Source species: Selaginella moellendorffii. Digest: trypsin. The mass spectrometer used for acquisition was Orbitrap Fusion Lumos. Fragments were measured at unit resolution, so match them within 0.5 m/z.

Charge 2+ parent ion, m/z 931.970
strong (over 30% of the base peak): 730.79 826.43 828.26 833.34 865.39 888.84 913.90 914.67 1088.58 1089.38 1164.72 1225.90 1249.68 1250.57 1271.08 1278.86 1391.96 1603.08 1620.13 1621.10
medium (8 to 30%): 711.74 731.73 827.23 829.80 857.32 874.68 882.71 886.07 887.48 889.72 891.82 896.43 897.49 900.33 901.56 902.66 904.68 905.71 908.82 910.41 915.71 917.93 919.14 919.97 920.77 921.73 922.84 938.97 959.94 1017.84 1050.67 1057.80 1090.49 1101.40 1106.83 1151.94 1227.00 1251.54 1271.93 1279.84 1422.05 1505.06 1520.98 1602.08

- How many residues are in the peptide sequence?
  17 amino acid residues.

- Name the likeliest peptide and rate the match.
  STGILLNNEMNDFAVPK - 0.99

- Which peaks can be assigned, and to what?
  921.73 y8 | 1050.67 y9 +E | 1164.72 y10 +N | 1278.86 y11 +N | 1391.96 y12 +L | 1505.06 y13 +L | 888.84 y16(2+) +TGI | 1520.98 b14 | 1620.13 b15 +V | 904.68 y8-NH3 | 1602.08 b15-H2O | 1279.84 y11 13C | 1621.10 b15 13C

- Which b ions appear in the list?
  b14 and b15.

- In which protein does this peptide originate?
  Glutathione hydrolase (SELMODRAFT_419937, D8SA21), residues 451 to 467 (shared; other genes: 1).

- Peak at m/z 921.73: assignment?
  mz=921.73; ion=y8; description=the last 8 residues (MNDFAVPK), charge 1+

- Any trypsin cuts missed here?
  No missed cleavages.